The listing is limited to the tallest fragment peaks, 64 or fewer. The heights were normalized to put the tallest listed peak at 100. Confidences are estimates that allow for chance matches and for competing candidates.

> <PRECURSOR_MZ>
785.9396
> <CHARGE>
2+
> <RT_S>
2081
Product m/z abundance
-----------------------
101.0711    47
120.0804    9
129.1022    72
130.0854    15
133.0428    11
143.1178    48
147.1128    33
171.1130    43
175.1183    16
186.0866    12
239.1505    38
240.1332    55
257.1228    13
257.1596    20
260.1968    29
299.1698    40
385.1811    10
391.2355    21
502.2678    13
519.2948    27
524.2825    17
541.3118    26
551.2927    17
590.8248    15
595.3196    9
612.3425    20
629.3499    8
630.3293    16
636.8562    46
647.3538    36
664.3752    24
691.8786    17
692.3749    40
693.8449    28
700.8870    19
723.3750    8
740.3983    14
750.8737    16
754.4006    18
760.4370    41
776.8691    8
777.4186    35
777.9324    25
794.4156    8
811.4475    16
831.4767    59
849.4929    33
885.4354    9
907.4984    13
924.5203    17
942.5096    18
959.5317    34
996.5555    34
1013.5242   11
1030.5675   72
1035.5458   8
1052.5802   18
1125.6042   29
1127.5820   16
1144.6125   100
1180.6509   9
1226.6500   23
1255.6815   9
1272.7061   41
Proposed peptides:
* GIQKNAQALQQMLK: 99%
Mods: none | Formula: C67H119N21O20S | Theoretical neutral mass: 1569.8661 Da | Error: -0.9 ppm | Bonds covered: 12 of 13
What each peak is: y(1) = 147.1128, y(2) = 260.1968, y(3) = 391.2355, y(4) = 519.2948, y(5) = 647.3538, y(6) = 760.4370, y(7) = 831.4767, y(8) = 959.5317, y(9) = 1030.5675, y(10) = 1144.6125, y(11) = 1272.7061, y(11)^2+ = 636.8562, y(12)^2+ = 700.8870, b(2) = 171.1130, b(3) = 299.1698, b(5) = 541.3118, b(6) = 612.3425, b(7) = 740.3983, b(8) = 811.4475, b(9) = 924.5203, b(10) = 1052.5802, b(11) = 1180.6509, b(11)^2+ = 590.8248, y(1)-18 = 129.1022, y(1)-17 = 130.0854, y(4)-17 = 502.2678, y(5)-17 = 630.3293, y(8)-17 = 942.5096, y(10)-17 = 1127.5820, y(11)-17 = 1255.6815, y(12)-17^2+ = 692.3749, b(5)-17 = 524.2825, b(6)-17 = 595.3196, b(7)-17 = 723.3750, b(8)-17 = 794.4156, b(9)-17 = 907.4984, b(10)-17 = 1035.5458, a(2) = 143.1178, precursor-17^2+ = 777.4186, int. NA = 186.0866, int. QQ = 257.1228, int. QK = 257.1596, int. NAQA = 385.1811, immonium Q = 101.0711

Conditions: Experimental condition: run type: standard. How were the ions fragmented? By HCD. The sample consists of synthetic peptides.